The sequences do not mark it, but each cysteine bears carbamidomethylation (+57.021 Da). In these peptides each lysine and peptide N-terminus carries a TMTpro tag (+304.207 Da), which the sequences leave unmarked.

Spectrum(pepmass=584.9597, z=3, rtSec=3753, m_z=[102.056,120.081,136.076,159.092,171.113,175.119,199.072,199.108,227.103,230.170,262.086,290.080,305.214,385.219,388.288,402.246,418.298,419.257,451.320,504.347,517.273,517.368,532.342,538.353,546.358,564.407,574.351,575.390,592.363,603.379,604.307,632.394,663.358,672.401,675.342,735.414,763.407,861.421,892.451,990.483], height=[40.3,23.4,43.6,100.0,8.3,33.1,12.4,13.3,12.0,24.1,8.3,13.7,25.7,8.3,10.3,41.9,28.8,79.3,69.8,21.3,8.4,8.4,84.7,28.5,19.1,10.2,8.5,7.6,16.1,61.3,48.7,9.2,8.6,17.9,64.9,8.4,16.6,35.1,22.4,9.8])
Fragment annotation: 175.119 -> y_1, 402.246 -> y_3, 517.273 -> y_4, 604.307 -> y_5, 675.342 -> y_6, 861.421 -> y_7, 419.257 -> b_1, 532.342 -> b_2, 603.379 -> b_3, 763.407 -> b_4, 892.451 -> b_5, 385.219 -> y_3-NH3, 504.347 -> a_2, 575.390 -> a_3, 735.414 -> a_4, 262.086 -> int CE-CO, 290.080 -> int CE, 102.056 -> E immonium, 159.092 -> W immonium, 305.214 -> whole tag
Possible identities: {"NLACEWASDNIR": "99%"}
Formula: C68[13C]7H118N20[15N]2O24S; Calculated monoisotopic mass: 1751.8586 Da; Error: -0.7 ppm; Bonds covered: 10 of 11; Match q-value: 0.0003; Precursor neutral mass: 1751.857 Da; Order not shown by the fragments: N10-I11

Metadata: Sample from Arabidopsis thaliana. Proteolysis: trypsin. The instrument in this experiment was Q Exactive HF; ions were fragmented by HCD.